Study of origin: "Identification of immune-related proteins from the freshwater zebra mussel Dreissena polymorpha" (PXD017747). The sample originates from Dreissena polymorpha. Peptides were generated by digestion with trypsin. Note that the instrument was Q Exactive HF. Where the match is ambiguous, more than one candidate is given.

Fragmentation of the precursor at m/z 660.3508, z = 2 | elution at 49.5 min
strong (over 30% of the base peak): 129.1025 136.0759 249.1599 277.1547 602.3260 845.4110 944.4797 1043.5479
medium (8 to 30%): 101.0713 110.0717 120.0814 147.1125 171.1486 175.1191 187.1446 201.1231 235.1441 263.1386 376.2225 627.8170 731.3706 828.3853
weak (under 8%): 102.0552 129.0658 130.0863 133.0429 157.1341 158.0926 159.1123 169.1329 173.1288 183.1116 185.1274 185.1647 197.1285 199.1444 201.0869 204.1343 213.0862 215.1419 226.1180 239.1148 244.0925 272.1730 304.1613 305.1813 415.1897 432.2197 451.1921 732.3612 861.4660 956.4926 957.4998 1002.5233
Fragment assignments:
175.1191	y1 +R
304.1613	y2 +E
432.2197	y3 +Q
602.3260	y5 +GI
731.3706	y6 +E
845.4110	y7 +N
944.4797	y8 +V
1043.5479	y9 +V
277.1547	b2 +LY
376.2225	b3 +V
158.0926	y1-NH3
415.1897	y3-NH3
828.3853	y7-NH3
249.1599	a2
171.1486	int. VV-CO
199.1444	int. VV
235.1441	int. YV-CO
244.0925	int. NE
263.1386	int. YV
101.0713	immonium Q
102.0552	immonium E
136.0759	immonium Y
Match: LYVVNEGIQER [0.99]
Formula: C58H94N16O19 | Calculated mass: 1318.6881 Da | Precursor mass error: -0.8 ppm | Intensity explained: 77% | Cleavages seen: 8 of 10 | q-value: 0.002 | Precursor neutral mass: 1318.687 Da | Termini: one end was not made by the enzyme | Order not shown by the fragments: L1-Y2, G7-I8